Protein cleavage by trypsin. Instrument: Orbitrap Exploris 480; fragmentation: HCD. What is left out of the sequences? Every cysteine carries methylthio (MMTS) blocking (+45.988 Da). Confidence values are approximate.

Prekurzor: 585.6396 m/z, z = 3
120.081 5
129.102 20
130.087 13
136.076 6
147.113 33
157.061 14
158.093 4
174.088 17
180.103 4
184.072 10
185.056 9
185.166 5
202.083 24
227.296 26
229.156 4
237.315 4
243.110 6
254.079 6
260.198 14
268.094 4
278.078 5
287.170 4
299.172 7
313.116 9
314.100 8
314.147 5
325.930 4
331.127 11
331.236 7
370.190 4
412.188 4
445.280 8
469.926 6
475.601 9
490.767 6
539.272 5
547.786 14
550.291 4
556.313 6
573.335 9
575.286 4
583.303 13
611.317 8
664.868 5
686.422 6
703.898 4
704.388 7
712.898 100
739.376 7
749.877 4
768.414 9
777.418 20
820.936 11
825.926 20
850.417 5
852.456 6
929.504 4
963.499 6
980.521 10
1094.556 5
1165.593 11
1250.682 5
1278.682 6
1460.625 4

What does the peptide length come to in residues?
The peptide is 15 residues long.

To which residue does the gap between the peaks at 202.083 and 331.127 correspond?
The gap equals 129.044 and corresponds to glutamate (E), which has a residue mass of 129.043.

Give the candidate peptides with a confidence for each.
NSEPIREDQIQNAIK 99%

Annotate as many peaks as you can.
y1-H2O 129.102
y1-NH3 130.087
y1 147.113
a2 174.088
b2-H2O 184.072
b2-NH3 185.056
b2 202.083
internal QN 243.110
y2 260.198
y5++ 287.170
internal NAI 299.172
b3-H2O 313.116
b3-NH3 314.100
internal QNA 314.147
b3 331.127
y3 331.236
y4 445.280
y12+++ 475.601
y5-NH3 556.313
y5 573.335
internal PIRED 611.317
y6 686.422
y12-H2O++ 703.898
y12-NH3++ 704.388
y12++ 712.898
internal PIREDQ 739.376
y13-H2O++ 768.414
y13++ 777.418
y14++ 820.936
y8 929.504